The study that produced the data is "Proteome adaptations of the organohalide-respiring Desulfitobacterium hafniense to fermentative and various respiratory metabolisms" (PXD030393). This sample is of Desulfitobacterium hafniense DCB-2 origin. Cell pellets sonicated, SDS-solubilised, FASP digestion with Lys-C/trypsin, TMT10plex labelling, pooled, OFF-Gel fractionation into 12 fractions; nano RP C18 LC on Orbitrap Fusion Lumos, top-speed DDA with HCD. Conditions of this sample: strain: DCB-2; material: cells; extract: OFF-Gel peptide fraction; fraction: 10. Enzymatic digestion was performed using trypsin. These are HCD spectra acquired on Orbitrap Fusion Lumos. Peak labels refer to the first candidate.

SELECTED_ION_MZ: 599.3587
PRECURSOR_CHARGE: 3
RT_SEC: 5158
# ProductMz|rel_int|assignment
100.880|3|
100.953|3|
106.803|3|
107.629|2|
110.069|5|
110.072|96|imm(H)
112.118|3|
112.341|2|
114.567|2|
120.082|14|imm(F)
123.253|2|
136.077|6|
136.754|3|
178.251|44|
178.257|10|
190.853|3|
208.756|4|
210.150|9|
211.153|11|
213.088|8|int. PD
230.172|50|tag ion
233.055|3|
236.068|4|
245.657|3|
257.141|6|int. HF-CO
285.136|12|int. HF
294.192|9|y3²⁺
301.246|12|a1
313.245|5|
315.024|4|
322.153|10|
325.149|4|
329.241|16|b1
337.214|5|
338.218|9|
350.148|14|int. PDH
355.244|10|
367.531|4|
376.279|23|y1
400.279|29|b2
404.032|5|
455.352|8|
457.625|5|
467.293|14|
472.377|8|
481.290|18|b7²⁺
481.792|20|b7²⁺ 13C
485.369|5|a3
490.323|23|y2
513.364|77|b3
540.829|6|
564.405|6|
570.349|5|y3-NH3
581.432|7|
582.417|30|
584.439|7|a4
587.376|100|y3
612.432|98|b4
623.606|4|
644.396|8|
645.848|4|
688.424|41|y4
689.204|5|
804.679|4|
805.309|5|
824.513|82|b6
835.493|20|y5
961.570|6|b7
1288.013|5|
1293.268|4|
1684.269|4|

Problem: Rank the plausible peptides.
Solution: {"[TMT6plex]-VALVPDHFTPNK[TMT6plex]": "99%"}

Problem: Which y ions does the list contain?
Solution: y1, y2, y3, y4 and y5.

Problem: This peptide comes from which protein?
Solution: 3-isopropylmalate dehydratase large subunit (leuC, Q24XT4), residues 60 to 71.

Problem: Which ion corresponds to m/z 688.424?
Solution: m/z 688.424 represents y4, namely the last 4 residues (TPNK), charge 1+.